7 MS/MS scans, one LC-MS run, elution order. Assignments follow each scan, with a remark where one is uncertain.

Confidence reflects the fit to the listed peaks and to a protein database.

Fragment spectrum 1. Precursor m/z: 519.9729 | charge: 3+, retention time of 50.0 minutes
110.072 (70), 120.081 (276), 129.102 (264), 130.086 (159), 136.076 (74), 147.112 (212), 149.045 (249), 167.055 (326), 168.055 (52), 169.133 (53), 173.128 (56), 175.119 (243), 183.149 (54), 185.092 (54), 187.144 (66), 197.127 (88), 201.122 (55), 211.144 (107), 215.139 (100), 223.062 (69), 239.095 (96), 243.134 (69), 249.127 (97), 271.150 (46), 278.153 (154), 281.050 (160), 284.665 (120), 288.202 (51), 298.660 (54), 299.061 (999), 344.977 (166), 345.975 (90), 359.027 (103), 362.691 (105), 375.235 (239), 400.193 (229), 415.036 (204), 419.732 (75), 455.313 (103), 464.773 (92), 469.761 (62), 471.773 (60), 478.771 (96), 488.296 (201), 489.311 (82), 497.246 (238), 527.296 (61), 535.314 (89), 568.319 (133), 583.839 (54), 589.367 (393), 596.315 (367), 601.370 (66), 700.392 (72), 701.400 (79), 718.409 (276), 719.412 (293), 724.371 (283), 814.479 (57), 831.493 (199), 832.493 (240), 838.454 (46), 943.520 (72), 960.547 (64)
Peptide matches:
  RGLKPSCTIIPLMK as its M+1 isotope, probability 0.90
Identified fragments:
- y1-18, 129.10
- y1-17, 130.09
- y1, 147.11
- y2, 278.15
- b4, 455.31
- b9-18(2+), 469.76
- b9(2+), 478.77
- y4, 488.30
- b10(2+), 535.31
- b11(2+), 583.84
- y5, 601.37

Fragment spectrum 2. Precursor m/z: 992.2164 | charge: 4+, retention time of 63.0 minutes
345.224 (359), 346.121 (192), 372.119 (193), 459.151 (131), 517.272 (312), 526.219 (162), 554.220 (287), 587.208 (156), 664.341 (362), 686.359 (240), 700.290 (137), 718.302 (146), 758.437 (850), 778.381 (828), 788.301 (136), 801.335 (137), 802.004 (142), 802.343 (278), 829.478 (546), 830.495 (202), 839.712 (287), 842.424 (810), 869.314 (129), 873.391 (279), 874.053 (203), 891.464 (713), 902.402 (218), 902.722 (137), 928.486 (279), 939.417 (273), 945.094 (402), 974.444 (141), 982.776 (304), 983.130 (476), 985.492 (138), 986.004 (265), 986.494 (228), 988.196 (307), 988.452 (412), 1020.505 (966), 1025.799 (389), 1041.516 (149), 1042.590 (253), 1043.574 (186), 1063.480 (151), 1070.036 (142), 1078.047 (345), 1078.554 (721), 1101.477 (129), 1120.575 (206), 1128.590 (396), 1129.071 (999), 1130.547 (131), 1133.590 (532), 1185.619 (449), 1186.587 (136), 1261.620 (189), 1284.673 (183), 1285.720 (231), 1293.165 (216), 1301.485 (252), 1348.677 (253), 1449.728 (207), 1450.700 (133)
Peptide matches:
  SEEAHAEDSVMDHHFRKPANDITSQLEINFGDLGR, probability 0.90
Identified fragments:
- y3, 345.22
- b3, 346.12
- y5, 517.27
- a5, 526.22
- b5, 554.22
- y6, 664.34
- y7, 778.38
- b14(2+), 788.30
- b21(3+), 802.00
- b21(3+)+i, 802.34
- b22(3+), 839.71
- b8, 869.31
- b23(3+), 873.39
- y8, 891.46
- b24(3+), 902.40
- b25(3+), 945.09
- b26(3+), 982.78
- y9, 1020.51
- b27(3+), 1025.80
- b28(3+), 1063.48
- y10, 1133.59
- b12, 1301.49
- y12, 1348.68
- y13, 1449.73

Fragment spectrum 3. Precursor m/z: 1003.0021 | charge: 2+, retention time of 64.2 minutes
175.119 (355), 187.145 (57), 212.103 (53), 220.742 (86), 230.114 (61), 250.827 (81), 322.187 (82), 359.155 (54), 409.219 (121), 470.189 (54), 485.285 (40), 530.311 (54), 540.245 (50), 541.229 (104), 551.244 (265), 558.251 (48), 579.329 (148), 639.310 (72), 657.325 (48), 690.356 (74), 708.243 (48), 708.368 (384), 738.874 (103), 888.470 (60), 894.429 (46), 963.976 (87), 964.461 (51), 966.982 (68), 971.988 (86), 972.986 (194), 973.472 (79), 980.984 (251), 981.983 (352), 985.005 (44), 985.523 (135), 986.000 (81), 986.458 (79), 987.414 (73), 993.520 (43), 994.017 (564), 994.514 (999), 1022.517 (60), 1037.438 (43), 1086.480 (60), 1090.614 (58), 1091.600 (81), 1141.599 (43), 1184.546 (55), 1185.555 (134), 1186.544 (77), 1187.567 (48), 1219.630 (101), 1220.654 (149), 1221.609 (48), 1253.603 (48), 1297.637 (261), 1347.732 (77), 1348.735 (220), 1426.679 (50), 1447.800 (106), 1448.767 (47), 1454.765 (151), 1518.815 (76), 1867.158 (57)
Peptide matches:
  TIAQDYGVLKADEGISFR with a sodium ion in place of a proton (+21.982 Da); the site is not settled, probability 0.40
  something unlisted, probability 0.60
Identified fragments:
- y1, 175.12
- a2, 187.15
- y2, 322.19
- y3, 409.22
- b5, 551.24
- y5, 579.33
- y6-18, 690.36
- y6, 708.37
- y8, 894.43
- y9, 1022.52
- b12, 1297.64
- b13, 1426.68
- y13, 1454.77

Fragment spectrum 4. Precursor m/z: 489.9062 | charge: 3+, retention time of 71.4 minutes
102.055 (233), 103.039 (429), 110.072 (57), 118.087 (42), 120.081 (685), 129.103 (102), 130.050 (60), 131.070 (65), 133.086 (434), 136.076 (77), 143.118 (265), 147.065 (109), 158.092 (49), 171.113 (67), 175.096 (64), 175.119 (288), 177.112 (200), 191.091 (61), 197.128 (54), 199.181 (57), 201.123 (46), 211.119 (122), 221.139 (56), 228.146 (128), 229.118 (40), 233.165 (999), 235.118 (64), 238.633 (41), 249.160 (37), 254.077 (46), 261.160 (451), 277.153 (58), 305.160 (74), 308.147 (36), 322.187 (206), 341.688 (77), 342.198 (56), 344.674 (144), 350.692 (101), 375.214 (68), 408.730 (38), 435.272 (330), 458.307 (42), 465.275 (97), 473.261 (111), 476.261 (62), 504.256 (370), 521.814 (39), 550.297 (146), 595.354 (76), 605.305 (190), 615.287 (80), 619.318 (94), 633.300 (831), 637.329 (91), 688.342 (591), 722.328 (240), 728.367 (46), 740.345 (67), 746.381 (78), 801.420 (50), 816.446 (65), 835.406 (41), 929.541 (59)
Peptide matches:
  ARFEELCS(-18.01)DLFR, probability 0.75
  something unlisted, probability 0.25
Identified fragments:
- imm E, 102.06
- imm F, 120.08
- y1-17, 158.09
- y1, 175.12
- b2-17, 211.12
- b2, 228.15
- y2-17, 305.16
- b5-18(2+), 308.15
- y2, 322.19
- b3, 375.21
- y3, 435.27
- a4, 476.26
- b4, 504.26
- y4, 550.30
- a5, 605.31
- b5-18, 615.29
- y5, 619.32
- b5, 633.30
- y6, 722.33
- b6-18, 728.37
- b6, 746.38
- y7, 835.41

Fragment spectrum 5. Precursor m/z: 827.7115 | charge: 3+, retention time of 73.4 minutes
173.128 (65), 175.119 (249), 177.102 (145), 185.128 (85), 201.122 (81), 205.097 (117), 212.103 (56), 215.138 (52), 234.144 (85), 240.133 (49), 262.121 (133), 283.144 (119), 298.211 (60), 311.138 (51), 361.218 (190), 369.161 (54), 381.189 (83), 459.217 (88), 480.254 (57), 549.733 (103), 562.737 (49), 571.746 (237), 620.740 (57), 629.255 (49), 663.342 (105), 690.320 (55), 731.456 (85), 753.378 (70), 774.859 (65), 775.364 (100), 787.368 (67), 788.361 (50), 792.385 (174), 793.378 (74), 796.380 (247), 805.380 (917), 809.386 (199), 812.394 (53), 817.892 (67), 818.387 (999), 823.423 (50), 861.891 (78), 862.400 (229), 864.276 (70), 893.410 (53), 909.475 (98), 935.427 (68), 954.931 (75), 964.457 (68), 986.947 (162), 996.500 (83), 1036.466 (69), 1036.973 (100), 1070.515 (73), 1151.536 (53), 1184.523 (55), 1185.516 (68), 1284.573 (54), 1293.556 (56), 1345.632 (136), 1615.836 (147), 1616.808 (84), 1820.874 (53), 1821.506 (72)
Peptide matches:
  GFGFVCFSSPEEATKAVTEM(+15.99)NGR as its M+1 isotope, probability 0.90
Identified fragments:
- y1, 175.12
- a2, 177.10
- b2, 205.10
- b3, 262.12
- y14(2+), 774.86
- y14(2+)+i, 775.36
- y15-18(2+), 809.39
- y15(2+), 818.39
- y16(2+), 861.89
- y16(2+)+i, 862.40
- y8, 893.41
- y17(2+), 935.43
- y18(2+), 986.95
- y19(2+), 1036.47
- y19(2+)+i, 1036.97

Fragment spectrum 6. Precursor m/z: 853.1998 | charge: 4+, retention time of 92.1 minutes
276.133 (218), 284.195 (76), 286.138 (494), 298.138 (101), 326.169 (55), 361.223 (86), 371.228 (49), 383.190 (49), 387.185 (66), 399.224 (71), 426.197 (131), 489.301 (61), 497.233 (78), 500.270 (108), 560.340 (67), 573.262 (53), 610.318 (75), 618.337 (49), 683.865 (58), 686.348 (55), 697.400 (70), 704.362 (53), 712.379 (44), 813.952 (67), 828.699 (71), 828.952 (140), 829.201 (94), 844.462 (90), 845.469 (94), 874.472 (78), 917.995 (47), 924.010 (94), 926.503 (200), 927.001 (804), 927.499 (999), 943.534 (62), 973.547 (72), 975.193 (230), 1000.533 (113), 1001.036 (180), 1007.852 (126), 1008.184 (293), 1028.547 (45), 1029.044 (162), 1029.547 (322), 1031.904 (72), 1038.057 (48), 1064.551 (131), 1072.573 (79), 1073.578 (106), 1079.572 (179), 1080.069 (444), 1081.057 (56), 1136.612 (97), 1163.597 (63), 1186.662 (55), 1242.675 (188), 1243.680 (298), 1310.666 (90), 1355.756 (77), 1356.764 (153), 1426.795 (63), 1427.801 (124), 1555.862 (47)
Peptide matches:
  AFGIPIRVY(+79.97)THEVVTLWYRSPEVLLGSAR, probability 0.50
  AFGIPIRVYT(+79.97)HEVVTLWYRSPEVLLGSAR, probability 0.20
  something unlisted, probability 0.30
Same sequence; the site is what is uncertain.
Identified fragments for the leading candidate:
- b3, 276.13
- precursor-98(4+), 828.70
- precursor-98(4+)+i, 828.95
- precursor-98(4+)+2i, 829.20
- y15(2+), 874.47
- y16(2+), 924.01
- y17(2+), 973.55
- y25(3+), 1007.85
- y25(3+)+i, 1008.18
- y10, 1028.55
- y18-18(2+), 1029.04
- y18-17(2+), 1029.55
- y18(2+), 1038.06
- y27(3+), 1064.55

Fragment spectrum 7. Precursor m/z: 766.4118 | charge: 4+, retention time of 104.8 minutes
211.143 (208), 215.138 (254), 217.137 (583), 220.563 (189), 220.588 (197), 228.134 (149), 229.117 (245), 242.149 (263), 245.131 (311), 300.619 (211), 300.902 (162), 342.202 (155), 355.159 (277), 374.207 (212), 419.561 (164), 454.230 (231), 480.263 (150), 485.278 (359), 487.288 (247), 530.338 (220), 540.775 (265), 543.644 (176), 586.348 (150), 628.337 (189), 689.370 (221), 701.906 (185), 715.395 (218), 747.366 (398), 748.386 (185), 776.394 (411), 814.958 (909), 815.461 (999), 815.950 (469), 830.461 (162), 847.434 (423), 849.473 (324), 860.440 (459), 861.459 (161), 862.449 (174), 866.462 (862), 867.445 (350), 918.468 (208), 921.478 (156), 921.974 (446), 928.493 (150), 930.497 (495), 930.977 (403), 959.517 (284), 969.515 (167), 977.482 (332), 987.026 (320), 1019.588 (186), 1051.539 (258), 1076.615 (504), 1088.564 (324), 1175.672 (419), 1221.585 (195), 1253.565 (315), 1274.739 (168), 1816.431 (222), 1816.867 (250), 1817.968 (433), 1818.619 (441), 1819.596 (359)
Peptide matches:
  LMEPIYLVEIQCPEQVVGGIYGVLNRK as its M+2 isotope, probability 0.99
Identified fragments:
- a2, 217.14
- internal GGI, 228.13
- b2, 245.13
- internal LVE, 342.20
- internal PEQ, 355.16
- internal PIY, 374.21
- internal PEQV, 454.23
- internal PIYL, 487.29
- y4, 530.34
- y15(3+), 543.64
- y13(2+), 701.91
- internal PIYLVE, 715.40
- b6, 747.37
- y15(2+), 814.96
- y15(2+)+i, 815.46
- y7, 849.47
- b7, 860.44
- y16(2+), 866.46
- y17-18(2+), 921.48
- y17-17(2+), 921.97
- y17(2+), 930.50
- b8, 959.52
- y18(2+), 987.03
- y9, 1019.59
- y19(2+), 1051.54
- y10, 1076.62
- b9, 1088.56
- y11, 1175.67
- y12, 1274.74

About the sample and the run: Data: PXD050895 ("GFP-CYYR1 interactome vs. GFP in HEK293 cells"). The sample material stems from Homo sapiens. Recorded for this sample: strain: HEK293; material: cell lysate; extract: GFP-Trap affinity pull-down. For digestion, trypsin was used. Instrument: Q Exactive HF-X, HCD.